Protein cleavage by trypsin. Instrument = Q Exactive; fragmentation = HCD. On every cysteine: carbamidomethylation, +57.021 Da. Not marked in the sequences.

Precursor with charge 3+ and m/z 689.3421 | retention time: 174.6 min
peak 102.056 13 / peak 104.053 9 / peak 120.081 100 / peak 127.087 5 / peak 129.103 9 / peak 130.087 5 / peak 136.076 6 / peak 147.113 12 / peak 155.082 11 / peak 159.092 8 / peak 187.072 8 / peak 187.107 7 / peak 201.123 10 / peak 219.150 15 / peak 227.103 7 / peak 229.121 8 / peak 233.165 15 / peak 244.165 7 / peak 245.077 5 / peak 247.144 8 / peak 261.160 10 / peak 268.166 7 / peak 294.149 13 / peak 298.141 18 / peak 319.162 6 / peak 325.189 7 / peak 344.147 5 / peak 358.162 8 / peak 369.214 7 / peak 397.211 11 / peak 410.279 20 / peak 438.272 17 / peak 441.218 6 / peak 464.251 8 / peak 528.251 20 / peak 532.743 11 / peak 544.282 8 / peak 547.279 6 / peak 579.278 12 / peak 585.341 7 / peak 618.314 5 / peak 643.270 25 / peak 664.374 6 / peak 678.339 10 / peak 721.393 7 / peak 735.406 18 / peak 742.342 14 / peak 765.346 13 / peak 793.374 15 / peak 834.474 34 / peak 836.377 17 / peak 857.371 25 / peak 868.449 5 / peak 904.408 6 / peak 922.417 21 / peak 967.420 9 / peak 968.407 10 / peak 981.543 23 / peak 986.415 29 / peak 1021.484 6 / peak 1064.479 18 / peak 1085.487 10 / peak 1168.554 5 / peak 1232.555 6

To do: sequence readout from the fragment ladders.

Given a precursor m/z of 689.3421 and a charge of 3+, the neutral mass equals 2065.004 Da.

y ions in order from the C-terminus, measured from water plus a proton (19.018):
y1 147.113: +128.095 = K
y2 294.149: +147.036 = M(+15.99)
y3 441.218: +147.069 = F
y4 528.251: +87.033 = S
y6 742.342: +214.091 = perhaps D + V (order unknown)
y7 857.371: +115.029 = D
y8 986.415: +129.044 = E
y9 1085.487: +99.072 = V
y10 1232.555: +147.068 = F
Spacing between the final y ion and MH+: 833.46 = a gap (residues unknown)

The b-ion series, read from the N-terminus, with a start of 1.007 (one proton):
b2 155.082: +154.075 = perhaps G + P (order unknown)
b3 268.166: +113.084 = L/I
b4 325.189: +57.023 = G
b5 438.272: +113.083 = L/I
b7 664.374: +226.102 = perhaps E + P (order unknown)
b8 735.406: +71.032 = A
b9 834.474: +99.068 = V
b10 981.543: +147.069 = F

Result: {154.075}LGL{226.102}AVFVED{214.091}SFM[Oxidation]K, incomplete where a mass is shown. L stands for leucine or isoleucine, which have the same mass.

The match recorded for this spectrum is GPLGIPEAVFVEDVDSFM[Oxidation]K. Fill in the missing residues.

154.075: GP, 154.074 by calculation
226.102: PE, 226.095 by calculation
214.091: VD, 214.095 by calculation
Its calculated mass is 2065.008 Da, and the precursor gives 2065.004.

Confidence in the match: 99%
Peak annotations: Imm-E = 102.056 | Imm-M = 104.053 | Imm-F = 120.081 | a2 = 127.087 | y1-H2O = 129.103 | y1-NH3 = 130.087 | y1 = 147.113 | b2 = 155.082 | internal VF-CO = 219.150 | internal PE = 227.103 | internal ED = 245.077 | internal VF = 247.144 | b3 = 268.166 | y2 = 294.149 | internal PEA = 298.141 | b4 = 325.189 | internal VED = 344.147 | internal GIPE = 397.211 | a5 = 410.279 | b5 = 438.272 | y3 = 441.218 | y4-CH4SO = 464.251 | y4 = 528.251 | internal PEAVF = 544.282 | y5-CH4SO = 579.278 | b7 = 664.374 | b8 = 735.406 | y6 = 742.342 | y7-CH4SO = 793.374 | b9 = 834.474 | y7 = 857.371 | y8-CH4SO = 922.417 | y8-H2O = 968.407 | b10 = 981.543 | y8 = 986.415 | y9-CH4SO = 1021.484 | y9 = 1085.487 | y10-CH4SO = 1168.554 | y10 = 1232.555